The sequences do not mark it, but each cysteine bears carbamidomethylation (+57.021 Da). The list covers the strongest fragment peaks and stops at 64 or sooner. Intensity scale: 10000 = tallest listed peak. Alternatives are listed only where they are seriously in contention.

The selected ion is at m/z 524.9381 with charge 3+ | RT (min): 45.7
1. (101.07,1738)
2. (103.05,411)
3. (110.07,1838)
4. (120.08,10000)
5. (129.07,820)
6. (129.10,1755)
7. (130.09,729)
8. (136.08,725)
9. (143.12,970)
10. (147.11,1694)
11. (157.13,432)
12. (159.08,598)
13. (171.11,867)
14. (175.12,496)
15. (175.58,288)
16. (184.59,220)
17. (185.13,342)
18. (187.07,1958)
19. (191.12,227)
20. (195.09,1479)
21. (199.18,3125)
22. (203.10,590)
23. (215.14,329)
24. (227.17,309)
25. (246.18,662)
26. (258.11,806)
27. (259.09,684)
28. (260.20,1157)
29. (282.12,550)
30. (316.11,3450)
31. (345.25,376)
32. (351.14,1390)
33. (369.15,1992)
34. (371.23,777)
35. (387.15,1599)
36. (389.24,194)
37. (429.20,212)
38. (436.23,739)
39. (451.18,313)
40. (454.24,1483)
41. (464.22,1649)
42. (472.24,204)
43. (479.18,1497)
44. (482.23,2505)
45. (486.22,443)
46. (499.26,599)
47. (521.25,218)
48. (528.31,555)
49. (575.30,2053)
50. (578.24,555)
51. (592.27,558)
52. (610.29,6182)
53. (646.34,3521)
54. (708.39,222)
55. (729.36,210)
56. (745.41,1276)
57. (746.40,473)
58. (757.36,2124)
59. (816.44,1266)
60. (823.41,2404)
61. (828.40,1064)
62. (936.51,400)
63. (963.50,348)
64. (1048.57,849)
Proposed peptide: HGSSIQFAVAGEEIK (very strong)
Mods: none | Molecular formula: C69H109N19O23 | Calculated monoisotopic mass: 1571.7944 Da | Intensity explained: 74% | Backbone bonds with an ion: 12 of 14 | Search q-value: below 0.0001 | Source protein: Uncharacterized protein (HMPREF9195_01617, A0AA87NTY4) | Neutral mass: 1571.792 Da | Order not fixed by the main ion series: H1-G2, G11-E12
Peak annotations: 147.11 [y1+ +K], 260.20 [y2+ +I], 389.24 [y3+ +E], 575.30 [y5+ +GE], 646.34 [y6+ +A], 745.41 [y7+ +V], 816.44 [y8+ +A], 195.09 [b2+ +HG], 282.12 [b3+ +S], 369.15 [b4+ +S], 482.23 [b5+ +I], 610.29 [b6+ +Q], 757.36 [b7+ +F], 828.40 [b8+ +A], 129.10 [y1-H2O+], 130.09 [y1-NH3+], 371.23 [y3-H2O+], 351.14 [b4-H2O+], 464.22 [b5-H2O+], 454.24 [a5+], 129.07 [AG internal], 143.12 [AV-CO internal], 159.08 [GE-CO internal], 171.11 [AV internal], 187.07 [GE internal], 258.11 [AGE internal], 259.09 [EE internal], 316.11 [GEE internal], 387.15 [AGEE internal], 429.20 [GEEI internal], 110.07 [Imm-H], 120.08 [Imm-F]
Another precursor seems to contribute: IIDAEYVVK (2+), giving 227.17 [b2+], 246.18 [y2+], 345.25 [y3+], 708.39 [y6+], 823.41 [y7+], 936.51 [y8+]

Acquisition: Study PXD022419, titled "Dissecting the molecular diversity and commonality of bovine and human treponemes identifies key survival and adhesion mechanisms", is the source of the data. Sample conditions: material: cell pellet. Digestion was done with trypsin. Analysis was carried out on Q Exactive.